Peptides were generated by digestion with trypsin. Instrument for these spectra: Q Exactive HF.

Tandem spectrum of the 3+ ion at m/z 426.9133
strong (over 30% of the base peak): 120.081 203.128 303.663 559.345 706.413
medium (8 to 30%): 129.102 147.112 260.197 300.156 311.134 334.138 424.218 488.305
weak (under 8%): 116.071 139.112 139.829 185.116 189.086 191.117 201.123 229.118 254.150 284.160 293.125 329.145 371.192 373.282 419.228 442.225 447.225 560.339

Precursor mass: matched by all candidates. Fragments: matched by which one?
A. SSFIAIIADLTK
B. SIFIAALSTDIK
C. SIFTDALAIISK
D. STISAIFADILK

D fits best. Matched b and y ions stand at 1 for A, 3 for B, 2 for C and 7 for D.

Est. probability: 99%
Assignments: Imm-F at 120.081 | y1-H2O at 129.102 | y1 at 147.112 | b2 at 189.086 | internal IS at 201.123 | internal DI at 229.118 | y2 at 260.197 | b3-H2O at 284.160 | internal ADI at 300.156 | internal FAD at 334.138 | b4-H2O at 371.192 | y3 at 373.282 | internal SAIF at 419.228 | b5-H2O at 442.225 | internal IFAD at 447.225 | y4 at 488.305 | y5 at 559.345 | y6 at 706.413